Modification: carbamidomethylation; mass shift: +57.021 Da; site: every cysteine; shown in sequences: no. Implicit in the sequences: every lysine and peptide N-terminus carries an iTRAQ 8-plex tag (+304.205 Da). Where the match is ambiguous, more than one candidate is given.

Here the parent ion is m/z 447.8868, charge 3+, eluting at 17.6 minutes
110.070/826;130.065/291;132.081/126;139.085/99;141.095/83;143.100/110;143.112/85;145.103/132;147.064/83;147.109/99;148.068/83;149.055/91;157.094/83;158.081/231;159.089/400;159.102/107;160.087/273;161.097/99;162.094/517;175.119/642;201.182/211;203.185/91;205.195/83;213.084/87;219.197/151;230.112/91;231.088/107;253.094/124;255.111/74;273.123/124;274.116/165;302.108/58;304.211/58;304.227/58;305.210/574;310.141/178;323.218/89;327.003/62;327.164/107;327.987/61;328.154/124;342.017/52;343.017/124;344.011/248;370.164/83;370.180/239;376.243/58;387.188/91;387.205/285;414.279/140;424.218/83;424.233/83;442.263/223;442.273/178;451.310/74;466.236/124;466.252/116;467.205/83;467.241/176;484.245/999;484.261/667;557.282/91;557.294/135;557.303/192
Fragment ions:
484.245,y4
110.070,immonium H
175.119,y1
305.210,whole tag
159.089,immonium W
387.205,y3
370.180,y3-17
442.273,b1
310.141,internal DPP
414.279,a1
557.294,b2
273.123,y2-17
466.236,y4-18
Likeliest peptide: HDWDPPDR
Confidence: probable, 95%
Mods: only the fixed ones | Elemental formula: C52[13C]7H84N17[15N]O18 | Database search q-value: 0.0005 | From protein: Sorbin and SH3 domain containing 2 (SORBS2, A0ABI7X4B2) | Location: 494-501 | Protein's organism: Felis catus | Observed mass: 1340.639 Da | Order not shown by the fragments: W3-D4, P6-D7

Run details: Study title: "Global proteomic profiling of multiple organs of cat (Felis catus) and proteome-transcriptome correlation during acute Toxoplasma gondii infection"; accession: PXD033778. The material is from Felis catus. Sample conditions: time: 7 days post-infection. Digested with trypsin. Instrument for these spectra: TripleTOF 5600.